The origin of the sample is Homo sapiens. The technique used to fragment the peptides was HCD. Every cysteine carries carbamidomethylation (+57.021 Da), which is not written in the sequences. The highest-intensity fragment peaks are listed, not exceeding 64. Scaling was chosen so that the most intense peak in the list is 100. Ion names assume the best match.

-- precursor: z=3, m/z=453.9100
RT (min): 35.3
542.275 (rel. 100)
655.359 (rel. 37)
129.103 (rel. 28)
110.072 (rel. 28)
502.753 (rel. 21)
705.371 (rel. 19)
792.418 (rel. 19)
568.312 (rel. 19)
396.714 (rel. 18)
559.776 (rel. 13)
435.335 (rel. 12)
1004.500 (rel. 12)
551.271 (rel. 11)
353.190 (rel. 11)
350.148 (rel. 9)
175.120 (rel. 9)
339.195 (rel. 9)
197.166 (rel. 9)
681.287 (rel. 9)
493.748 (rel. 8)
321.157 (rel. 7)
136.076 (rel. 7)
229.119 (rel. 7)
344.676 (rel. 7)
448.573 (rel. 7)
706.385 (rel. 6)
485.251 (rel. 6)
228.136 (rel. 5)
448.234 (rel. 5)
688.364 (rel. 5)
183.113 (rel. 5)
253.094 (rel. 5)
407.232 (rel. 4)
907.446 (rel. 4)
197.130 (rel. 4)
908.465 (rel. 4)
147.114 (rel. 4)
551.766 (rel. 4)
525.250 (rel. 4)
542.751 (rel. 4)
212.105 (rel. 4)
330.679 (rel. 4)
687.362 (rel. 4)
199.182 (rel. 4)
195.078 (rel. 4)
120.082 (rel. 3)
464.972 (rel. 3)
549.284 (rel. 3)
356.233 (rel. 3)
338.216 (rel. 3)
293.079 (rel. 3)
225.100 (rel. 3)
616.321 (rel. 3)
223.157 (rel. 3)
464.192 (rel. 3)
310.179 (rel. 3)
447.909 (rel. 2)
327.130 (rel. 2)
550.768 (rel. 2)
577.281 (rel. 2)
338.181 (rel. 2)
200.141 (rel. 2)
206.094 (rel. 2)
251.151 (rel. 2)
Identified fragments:
| m/z | ion |
|---|---|
| 542.275 | y(4)+ |
| 655.359 | y(5)+ |
| 110.072 | Imm-H |
| 502.753 | y(8)++ |
| 705.371 | b(6)+ |
| 792.418 | y(6)+ |
| 568.312 | b(5)+ |
| 396.714 | y(6)++ |
| 559.776 | y(9)++ |
| 1004.500 | y(8)+ |
| 353.190 | b(6)++ |
| 350.148 | internal PDH |
| 175.120 | y(1)+ |
| 493.748 | y(8)-H2O++ |
| 321.157 | y(2)-NH3+ |
| 136.076 | Imm-Y |
| 344.676 | b(6)-NH3++ |
| 448.573 | prec-NH3+++ 13C |
| 485.251 | y(3)+ |
| 228.136 | internal IN |
| 448.234 | prec-NH3+++ |
| 253.094 | internal DH |
| 907.446 | y(7)+ |
| 525.250 | y(4)-NH3+ |
| 212.105 | internal NP |
| 687.362 | b(6)-H2O+ |
| 120.082 | Imm-F |
| 356.233 | b(3)+ |
| 338.216 | b(3)-H2O+ |
| 225.100 | internal DH-CO |
| 616.321 | y(10)++ |
| 223.157 | internal HI-CO |
| 464.192 | internal NPDH |
| 447.909 | prec-H2O+++ |
| 327.130 | internal NPD |
| 550.768 | y(9)-H2O++ |
| 338.181 | y(2)+ |
| 200.141 | internal IN-CO |
| 251.151 | internal HI |
Leading candidate: KINPDHIGFYR (0.90)
PTMs: none; Chemical formula: C63H94N18O16; Calculated monoisotopic mass: 1358.7095 Da; Bond coverage: 10 of 10; Protein match: Glutamyl aminopeptidase (ENPEP, Q07075); Protein positions: 618-628; Protein's organism: Homo sapiens; Neutral mass: 1358.708 Da; Residues whose order the peaks leave open: none